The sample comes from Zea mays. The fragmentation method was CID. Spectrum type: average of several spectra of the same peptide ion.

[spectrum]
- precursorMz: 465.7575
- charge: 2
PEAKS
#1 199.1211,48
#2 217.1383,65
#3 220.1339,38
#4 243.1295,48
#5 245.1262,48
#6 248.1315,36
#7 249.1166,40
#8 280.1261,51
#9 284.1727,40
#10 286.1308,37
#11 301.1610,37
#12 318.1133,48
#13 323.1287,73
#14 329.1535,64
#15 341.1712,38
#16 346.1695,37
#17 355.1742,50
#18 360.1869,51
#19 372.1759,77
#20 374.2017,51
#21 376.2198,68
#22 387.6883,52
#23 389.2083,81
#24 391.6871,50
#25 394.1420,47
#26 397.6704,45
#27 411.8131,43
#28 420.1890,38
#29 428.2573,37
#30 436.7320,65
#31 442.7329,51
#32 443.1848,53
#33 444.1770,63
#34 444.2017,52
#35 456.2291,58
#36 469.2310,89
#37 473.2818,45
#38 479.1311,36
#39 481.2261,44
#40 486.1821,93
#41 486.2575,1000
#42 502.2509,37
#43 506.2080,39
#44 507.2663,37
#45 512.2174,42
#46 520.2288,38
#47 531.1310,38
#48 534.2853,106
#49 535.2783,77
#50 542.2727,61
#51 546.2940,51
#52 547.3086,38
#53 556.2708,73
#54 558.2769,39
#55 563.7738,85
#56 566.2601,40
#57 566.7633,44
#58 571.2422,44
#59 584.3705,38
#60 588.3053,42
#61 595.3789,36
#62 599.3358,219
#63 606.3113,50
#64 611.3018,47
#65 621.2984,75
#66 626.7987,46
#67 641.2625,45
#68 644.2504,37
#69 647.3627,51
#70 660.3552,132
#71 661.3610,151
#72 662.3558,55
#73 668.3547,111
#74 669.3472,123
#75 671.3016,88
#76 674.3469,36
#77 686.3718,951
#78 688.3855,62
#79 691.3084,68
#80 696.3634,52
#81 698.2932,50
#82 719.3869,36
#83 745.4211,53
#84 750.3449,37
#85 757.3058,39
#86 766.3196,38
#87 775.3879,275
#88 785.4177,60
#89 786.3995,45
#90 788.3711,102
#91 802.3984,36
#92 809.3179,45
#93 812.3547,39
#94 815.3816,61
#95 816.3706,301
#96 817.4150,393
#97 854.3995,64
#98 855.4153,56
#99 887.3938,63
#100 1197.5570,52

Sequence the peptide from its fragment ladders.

Since the precursor at m/z 465.7575 has charge 2+, its neutral mass is 929.500 Da.

y ladder, starting at 19.018 for water plus a proton, read from the C-terminus:
y(n) 389.2083: +370.1905 = residues left unassigned
y(n) 486.2575: +97.0492 = P
y(n) 599.3358: +113.0783 = L/I
y(n) 686.3718: +87.0360 = S
y(n) 817.4150: +131.0432 = M
Subtracting the last y ion from MH+: 113.09 = L/I

Putting the steps together: LMSLP<370.1905>. This is not a full sequence. Read L as L or I.

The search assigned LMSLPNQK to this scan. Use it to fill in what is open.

NQK accounts for the 370.1905 gap (calc. 370.196).
Its calculated mass is 929.500 Da, and the precursor gives 929.500.

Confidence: very strong
Peak annotations:
217.1383  a2
245.1262  b2
372.1759  y3-NH3
389.2083  y3
469.2310  y4-NH3
486.2575  y4
599.3358  y5
668.3547  y6-H2O
669.3472  y6-NH3
686.3718  y6
817.4150  y7